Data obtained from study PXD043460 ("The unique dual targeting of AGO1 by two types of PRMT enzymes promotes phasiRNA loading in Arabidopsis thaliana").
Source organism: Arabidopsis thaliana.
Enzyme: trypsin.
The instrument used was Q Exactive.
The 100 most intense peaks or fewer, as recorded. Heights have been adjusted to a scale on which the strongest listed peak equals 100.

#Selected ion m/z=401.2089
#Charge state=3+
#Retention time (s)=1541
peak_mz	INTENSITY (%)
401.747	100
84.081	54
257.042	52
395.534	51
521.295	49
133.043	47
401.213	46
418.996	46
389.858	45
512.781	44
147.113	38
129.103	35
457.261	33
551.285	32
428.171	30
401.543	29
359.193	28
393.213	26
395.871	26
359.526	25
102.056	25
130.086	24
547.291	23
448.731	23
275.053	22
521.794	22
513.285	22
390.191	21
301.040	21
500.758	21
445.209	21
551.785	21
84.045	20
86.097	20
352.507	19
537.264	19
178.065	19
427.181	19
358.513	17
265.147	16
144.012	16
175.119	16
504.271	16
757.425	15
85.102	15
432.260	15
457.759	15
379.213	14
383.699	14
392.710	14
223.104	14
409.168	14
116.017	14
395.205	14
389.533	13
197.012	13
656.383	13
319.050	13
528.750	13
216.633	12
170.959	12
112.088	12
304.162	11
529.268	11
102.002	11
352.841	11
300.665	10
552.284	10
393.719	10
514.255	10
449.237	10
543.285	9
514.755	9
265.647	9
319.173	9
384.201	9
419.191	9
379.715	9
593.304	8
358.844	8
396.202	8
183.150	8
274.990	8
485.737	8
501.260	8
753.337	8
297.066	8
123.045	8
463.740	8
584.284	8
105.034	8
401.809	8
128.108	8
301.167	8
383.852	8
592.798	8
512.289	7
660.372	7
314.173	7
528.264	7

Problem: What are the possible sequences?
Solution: C(cam)QRPIDREK (confident)

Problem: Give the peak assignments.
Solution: 84.045 is Imm-E-H2O, 84.081 is Imm-K-NH3, 86.097 is Imm-L/I, 102.056 is Imm-E, 112.088 is Imm-R-NH3, 129.103 is y1-H2O, 130.086 is y1-NH3, 133.043 is a1, 147.113 is y1, 216.633 is y3(2+), 223.104 is b3(2+), 265.147 is y4-H2O(2+), 265.647 is y4-H2O(2+) iso1, 319.173 is b5-H2O(2+), 379.213 is y6(2+), 379.715 is y6(2+) iso1, 395.205 is prec-H2O(3+), 395.534 is prec-NH3(3+), 395.871 is prec-NH3(3+) iso1, 396.202 is prec-NH3(3+) iso2, 401.213 is prec(3+), 427.181 is b3-H2O, 428.171 is b3-NH3, 432.260 is y3, 445.209 is b3, 457.261 is y7(2+), 457.759 is y7(2+) iso1, 463.740 is b7(2+), 512.289 is y8-H2O(2+), 512.781 is y8-NH3(2+), 513.285 is y8-NH3(2+) iso1, 521.295 is y8(2+), 521.794 is y8(2+) iso1, 528.264 is b8(2+), 529.268 is y4-H2O, 547.291 is y4, 660.372 is y5, 753.337 is b6-NH3, 757.425 is y6

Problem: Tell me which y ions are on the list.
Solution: y1, y3, y4, y5, y6, y7 and y8.